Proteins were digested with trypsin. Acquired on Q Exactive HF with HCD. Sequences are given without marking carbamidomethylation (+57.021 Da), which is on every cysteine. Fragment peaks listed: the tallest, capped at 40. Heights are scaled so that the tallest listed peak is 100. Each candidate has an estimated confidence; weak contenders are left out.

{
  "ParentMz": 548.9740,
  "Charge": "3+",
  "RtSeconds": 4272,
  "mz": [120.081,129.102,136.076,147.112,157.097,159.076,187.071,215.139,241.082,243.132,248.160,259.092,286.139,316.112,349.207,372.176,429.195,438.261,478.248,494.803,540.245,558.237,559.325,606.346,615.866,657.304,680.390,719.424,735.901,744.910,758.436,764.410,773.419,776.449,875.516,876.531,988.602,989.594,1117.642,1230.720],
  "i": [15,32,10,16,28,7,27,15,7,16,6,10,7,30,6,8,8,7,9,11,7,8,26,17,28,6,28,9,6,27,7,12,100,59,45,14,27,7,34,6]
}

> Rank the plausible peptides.
VGEEIEIVGIKETTK
Conf.: confident

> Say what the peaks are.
{"a2": 129.10, "y1": 147.11, "b2": 157.10, "int. GE-CO": 159.08, "int. GE": 187.07, "int. EI-CO": 215.14, "int. EE-H2O": 241.08, "int. EI": 243.13, "y2": 248.16, "int. EE": 259.09, "b3": 286.14, "int. GEE": 316.11, "y3": 349.21, "int. EEI": 372.18, "int. GEEI": 429.20, "y8^2": 438.26, "y4": 478.25, "y9^2": 494.80, "y10^2": 559.33, "y5": 606.35, "y11^2": 615.87, "b6": 657.30, "y12^2": 680.39, "y6": 719.42, "y13-H2O^2": 735.90, "y13^2": 744.91, "y7-H2O": 758.44, "y14-H2O^2": 764.41, "y14^2": 773.42, "y7": 776.45, "y8": 875.52, "y9": 988.60, "y10": 1117.64, "y11": 1230.72}

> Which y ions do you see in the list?
y1, y2, y3, y4, y5, y6, y7, y8, y9, y10, y11, y12, y13 and y14.

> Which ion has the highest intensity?
The m/z 773.419 peak is y14^2, meaning the last 14 residues (GEEIEIVGIKETTK), charge 2+.

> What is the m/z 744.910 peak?
The signal at m/z 744.910 corresponds to y13^2, namely the last 13 residues (EEIEIVGIKETTK), charge 2+.